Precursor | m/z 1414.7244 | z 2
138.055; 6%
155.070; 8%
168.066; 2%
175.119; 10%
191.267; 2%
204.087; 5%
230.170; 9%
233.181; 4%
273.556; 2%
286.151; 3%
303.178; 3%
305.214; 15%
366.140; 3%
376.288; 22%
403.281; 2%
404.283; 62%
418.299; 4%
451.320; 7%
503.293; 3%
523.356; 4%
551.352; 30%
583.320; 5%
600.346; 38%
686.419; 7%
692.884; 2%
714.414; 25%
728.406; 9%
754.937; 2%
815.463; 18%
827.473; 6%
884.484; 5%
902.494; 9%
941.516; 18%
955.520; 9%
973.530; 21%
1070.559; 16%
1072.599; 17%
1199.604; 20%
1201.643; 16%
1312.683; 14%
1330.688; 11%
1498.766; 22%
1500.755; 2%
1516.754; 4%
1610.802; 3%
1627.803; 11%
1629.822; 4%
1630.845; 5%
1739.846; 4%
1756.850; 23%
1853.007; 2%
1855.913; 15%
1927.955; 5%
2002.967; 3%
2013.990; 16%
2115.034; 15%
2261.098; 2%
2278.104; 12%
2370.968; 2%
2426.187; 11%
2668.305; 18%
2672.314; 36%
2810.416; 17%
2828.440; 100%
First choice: (+304.21)-VFYTSAVEEWIEENVQPSLQR
Certainty: near certain, 99%
Other candidates: none
Modified residues: a TMTpro tag on the N-terminus
Theoretical neutral mass: 2827.4353 Da
Share of listed intensity explained: 78%
Source protein: Hexosaminidase D (HEXDC, A0A9F2R5M6)
Location: 436-456
Taxon: Python bivittatus
Peak identities: 175.119: y1 | 286.151: y2-NH3 | 303.178: y2 | 305.214: whole tag | 376.288: a1 | 404.283: b1 | 503.293: y4 | 523.356: a2 | 551.352: b2 | 583.320: y5-NH3 | 600.346: y5 | 686.419: a3 | 714.414: b3 | 728.406: y6 | 815.463: b4 | 827.473: y7 | 884.484: b5-H2O | 902.494: b5 | 941.516: y8 | 955.520: b6-H2O | 973.530: b6 | 1070.559: y9 | 1072.599: b7 | 1199.604: y10 | 1201.643: b8 | 1312.683: y11 | 1330.688: b9 | 1498.766: y12 | 1516.754: b10 | 1627.803: y13 | 1756.850: y14 | 1855.913: y15 | 2013.990: y17 | 2115.034: y18 | 2278.104: y19 | 2828.440: precursor

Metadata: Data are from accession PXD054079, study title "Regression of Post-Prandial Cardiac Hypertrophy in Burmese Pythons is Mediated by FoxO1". The sample is from Python bivittatus. For digestion, trypsin was used. Recorded on Q Exactive HF-X. Fragments with a clear isotope pattern were recalculated as singly charged ions.